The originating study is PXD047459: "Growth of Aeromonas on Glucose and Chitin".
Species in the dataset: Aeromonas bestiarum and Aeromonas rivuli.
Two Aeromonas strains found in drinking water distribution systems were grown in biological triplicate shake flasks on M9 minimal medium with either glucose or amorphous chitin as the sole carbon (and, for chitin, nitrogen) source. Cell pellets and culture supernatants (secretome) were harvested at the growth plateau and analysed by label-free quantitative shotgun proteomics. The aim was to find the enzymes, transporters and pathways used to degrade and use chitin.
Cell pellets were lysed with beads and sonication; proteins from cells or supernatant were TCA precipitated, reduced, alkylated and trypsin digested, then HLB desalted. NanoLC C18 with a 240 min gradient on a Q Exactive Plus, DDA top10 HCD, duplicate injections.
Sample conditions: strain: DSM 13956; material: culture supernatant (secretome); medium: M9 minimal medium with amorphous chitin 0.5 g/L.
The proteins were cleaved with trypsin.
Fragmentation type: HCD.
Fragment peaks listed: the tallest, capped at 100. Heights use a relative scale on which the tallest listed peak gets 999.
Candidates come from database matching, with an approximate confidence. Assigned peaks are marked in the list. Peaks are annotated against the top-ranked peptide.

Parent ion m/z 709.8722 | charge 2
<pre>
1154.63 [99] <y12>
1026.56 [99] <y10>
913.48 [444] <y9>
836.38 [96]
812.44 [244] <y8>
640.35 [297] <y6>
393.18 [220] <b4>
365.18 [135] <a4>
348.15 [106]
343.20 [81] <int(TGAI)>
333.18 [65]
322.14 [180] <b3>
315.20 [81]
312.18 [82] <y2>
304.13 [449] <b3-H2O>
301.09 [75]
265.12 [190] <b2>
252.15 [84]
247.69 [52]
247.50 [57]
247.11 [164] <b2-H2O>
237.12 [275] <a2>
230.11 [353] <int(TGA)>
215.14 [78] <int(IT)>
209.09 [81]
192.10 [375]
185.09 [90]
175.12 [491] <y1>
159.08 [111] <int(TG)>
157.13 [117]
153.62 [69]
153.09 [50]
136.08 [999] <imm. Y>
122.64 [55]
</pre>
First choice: YTGAITTAGGTIHR
Chance of being right: 0.99
Alternative assignments: none
Modifications: none
Molecular formula: C61H99N19O20
Calculated monoisotopic mass: 1417.7314 Da
Error: -1.1 ppm
Cleavages seen: 8 of 13
Precursor neutral mass: 1417.730 Da
Stretches of unproven order: Y1-T2, T7-A8, G9-I12